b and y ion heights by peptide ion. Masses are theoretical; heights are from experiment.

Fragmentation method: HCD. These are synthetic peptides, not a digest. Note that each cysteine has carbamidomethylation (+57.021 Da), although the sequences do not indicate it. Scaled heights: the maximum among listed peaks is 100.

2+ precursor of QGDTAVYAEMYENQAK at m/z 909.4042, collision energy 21
460.2514: 14% [y4]
473.1991: 14% [b5]
572.2675: 36% [b6]
589.2940: 14% [y5]
735.3308: 14% [b7]
752.3574: 21% [y6]
806.3679: 14% [b8]
883.3978: 29% [y7]
935.4105: 7% [b9]
1012.4404: 36% [y8]
1066.4509: 7% [b10]
1083.4775: 57% [y9]
1246.5409: 100% [y10]
1345.6093: 29% [y11]

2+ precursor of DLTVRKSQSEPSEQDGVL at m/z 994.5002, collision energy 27
229.1183: 3% [b2]
231.1703: 2% [y2]
330.1660: 8% [b3]
531.2773: 9% [y5]
585.3355: 11% [b5]
664.8439: 2% [b12^2+]
713.4304: 7% [b6]
729.3652: 11% [b13^2+]
780.3867: 3% [y14^2+]
793.3945: 30% [b14^2+]
800.4625: 5% [b7]
844.4047: 45% [y8]
850.9080: 94% [b15^2+]
879.4186: 36% [b16^2+]
880.4447: 9% [y16^2+]
928.5211: 18% [b8]
928.9529: 100% [b17^2+]
936.9867: 20% [y17^2+]
973.4473: 5% [y9]
1015.5531: 9% [b9]
1144.5957: 68% [b10]
1328.6804: 3% [b12]
1457.7230: 6% [b13]

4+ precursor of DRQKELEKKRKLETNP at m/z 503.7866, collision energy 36
116.0706: 100% [y1]
272.1353: 4% [b2]
329.1694: 9% [b5^2+]
385.7114: 6% [b6^2+]
400.1939: 4% [b3]
514.2802: 4% [b8^2+]
518.3143: 4% [b12^3+]
528.2889: 6% [b4]
561.3284: 12% [b13^3+]
578.3276: 4% [b9^2+]
595.0110: 46% [b14^3+]
633.0253: 46% [b15^3+]
656.3782: 3% [b10^2+]
657.3315: 8% [b5]
720.4257: 5% [b11^2+]
770.4155: 4% [b6]
841.4890: 4% [b13^2+]
899.4581: 9% [b7]

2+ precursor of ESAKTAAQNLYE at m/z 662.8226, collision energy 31
148.0604: 46% [y1]
217.0819: 5% [b2]
311.1237: 100% [y2]
394.2009: 6% [b8^2+]
451.2223: 30% [b9^2+]
507.7644: 21% [b10^2+]
517.2617: 5% [b5]
588.2988: 8% [b6]
589.2960: 2% [b11^2+]
598.3013: 2% [y11^2+]
659.3359: 9% [b7]
787.3945: 22% [b8]
901.4374: 48% [b9]
1014.5214: 26% [b10]

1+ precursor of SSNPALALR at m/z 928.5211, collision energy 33
175.1190: 100% [y1]
289.1143: 16% [b3]
359.2401: 17% [y3]
386.1670: 30% [b4]
457.2041: 73% [b5]
570.2882: 33% [b6]
640.4141: 47% [y6]
641.3253: 40% [b7]
754.4094: 23% [b8]

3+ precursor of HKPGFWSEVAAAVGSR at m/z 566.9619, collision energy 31
175.1190: 5% [y1]
262.1510: 2% [y2]
266.1612: 9% [b2]
319.1725: 22% [y3]
377.1952: 8% [b6^2+]
418.2408: 23% [y4]
420.7112: 6% [b7^2+]
485.2325: 37% [b8^2+]
489.2780: 40% [y5]
534.7667: 21% [b9^2+]
560.3151: 64% [y6]
567.3038: 20% [b5]
570.2853: 14% [b10^2+]
605.8038: 6% [b11^2+]
631.3522: 100% [y7]
641.3224: 4% [b12^2+]
690.8566: 1% [b13^2+]
717.3622: 5% [y14^2+]
730.4206: 30% [y8]
753.3831: 5% [b6]
840.4152: 4% [b7]
859.4632: 14% [y9]
946.4952: 14% [y10]
969.4577: 10% [b8]
1068.5261: 3% [b9]
1132.5746: 1% [y11]
1139.5632: 1% [b10]

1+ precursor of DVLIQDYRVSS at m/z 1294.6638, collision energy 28
215.1026: 1% [b2]
328.1867: 7% [b3]
441.2708: 5% [b4]
448.2514: 4% [y4]
569.3293: 2% [b5]
611.3148: 100% [y5]
684.3563: 3% [b6]
726.3417: 4% [y6]
847.4196: 2% [b7]
854.4003: 2% [y7]
967.4843: 2% [y8]
1003.5208: 10% [b8]
1080.5684: 3% [y9]
1102.5891: 3% [b9]
1179.6368: 40% [y10]
1189.6212: 6% [b10]

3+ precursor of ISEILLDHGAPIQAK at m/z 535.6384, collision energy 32
147.1128: 15% [y1]
201.1234: 31% [b2]
218.1499: 25% [y2]
278.6763: 1% [y5^2+]
330.1660: 37% [b3]
346.2085: 12% [y3]
411.2350: 21% [y8^2+]
443.2500: 16% [b4]
459.2926: 2% [y4]
468.7485: 15% [y9^2+]
525.2905: 25% [y10^2+]
556.3341: 32% [b5]
573.8113: 1% [b11^2+]
581.8326: 44% [y11^2+]
627.3824: 6% [y6]
638.3746: 33% [y12^2+]
684.4039: 26% [y7]
694.3826: 10% [b13^2+]
702.8959: 38% [y13^2+]
746.4119: 100% [y14^2+]
821.4628: 18% [y8]
936.4897: 29% [y9]
1049.5739: 12% [y10]
1146.6154: 5% [b11]
1162.6578: 5% [y11]

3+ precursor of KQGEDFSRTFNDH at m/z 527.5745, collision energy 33
156.0768: 100% [y1]
257.1608: 10% [b2]
271.1037: 19% [y2]
385.1466: 10% [y3]
438.7016: 3% [y7^2+]
474.7303: 2% [b8^2+]
512.2358: 39% [y8^2+]
525.2542: 3% [b9^2+]
532.2150: 5% [y4]
558.2518: 6% [b5]
569.7493: 10% [y9^2+]
598.7884: 2% [b10^2+]
633.2627: 6% [y5]
634.2706: 8% [y10^2+]
655.8098: 3% [b11^2+]
662.7812: 69% [y11^2+]
705.3203: 8% [b6]
713.3233: 21% [b12^2+]
726.8105: 24% [y12^2+]
789.3638: 2% [y6]
876.3959: 5% [y7]
1023.4643: 3% [y8]
1138.4912: 2% [y9]

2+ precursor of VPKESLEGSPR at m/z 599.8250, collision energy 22
197.1284: 9% [b2]
272.1717: 4% [y2]
325.2234: 7% [b3]
359.2037: 1% [y3]
416.2252: 10% [y4]
454.2660: 6% [b4]
501.7644: 68% [y9^2+]
541.2980: 4% [b5]
545.2678: 6% [y5]
550.2908: 100% [y10^2+]
654.3821: 4% [b6]
658.3519: 5% [y6]
745.3839: 15% [y7]
783.4247: 8% [b7]
874.4265: 19% [y8]
927.4782: 1% [b9]
1002.5214: 17% [y9]
1099.5742: 2% [y10]

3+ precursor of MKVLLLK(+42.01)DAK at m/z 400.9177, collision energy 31
147.1128: 24% [y1]
218.1499: 65% [y2]
252.1448: 6% [y4^2+]
260.1427: 11% [b2]
308.6869: 5% [y5^2+]
333.1768: 41% [y3]
359.2112: 15% [b3]
472.2952: 38% [b4]
503.2824: 100% [y4]
585.3793: 26% [b5]
616.3665: 63% [y5]
698.4633: 2% [b6]
729.4505: 13% [y6]
842.5346: 9% [y7]
941.6030: 2% [y8]

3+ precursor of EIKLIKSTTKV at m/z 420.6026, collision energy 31
118.0863: 39% [y1]
243.1339: 6% [b2]
246.1812: 39% [y2]
268.1579: 6% [y5^2+]
332.2054: 15% [y6^2+]
347.2289: 21% [y3]
388.7475: 20% [y7^2+]
445.2895: 18% [y8^2+]
448.2766: 58% [y4]
484.3130: 18% [b4]
509.3370: 37% [y9^2+]
535.3086: 96% [y5]
571.8608: 100% [b10^2+]
597.3970: 8% [b5]
663.4036: 25% [y6]
776.4876: 8% [y7]
889.5717: 8% [y8]

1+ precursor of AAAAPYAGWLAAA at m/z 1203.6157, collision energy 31
143.0815: 11% [b2]
214.1186: 39% [b3]
285.1557: 38% [b4]
382.2085: 20% [b5]
545.2719: 100% [b6]
588.3140: 22% [y6]
616.3090: 47% [b7]
673.3304: 47% [b8]
859.4097: 85% [b9]
919.4672: 50% [y9]
972.4938: 99% [b10]
1043.5309: 37% [b11]

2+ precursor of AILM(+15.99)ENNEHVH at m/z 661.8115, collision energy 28
156.0768: 85% [y1]
185.1284: 48% [b2]
255.1452: 15% [y2]
298.2125: 21% [b3]
392.2041: 14% [y3]
445.2479: 7% [b4]
513.2089: 29% [y8^2+]
521.2466: 7% [y4]
569.7509: 100% [y9^2+]
574.2905: 3% [b5]
626.2930: 10% [y10^2+]
635.2896: 8% [y5]
749.3325: 22% [y6]
878.3751: 38% [y7]
931.4189: 4% [b8]
1025.4105: 35% [y8]
1138.4946: 24% [y9]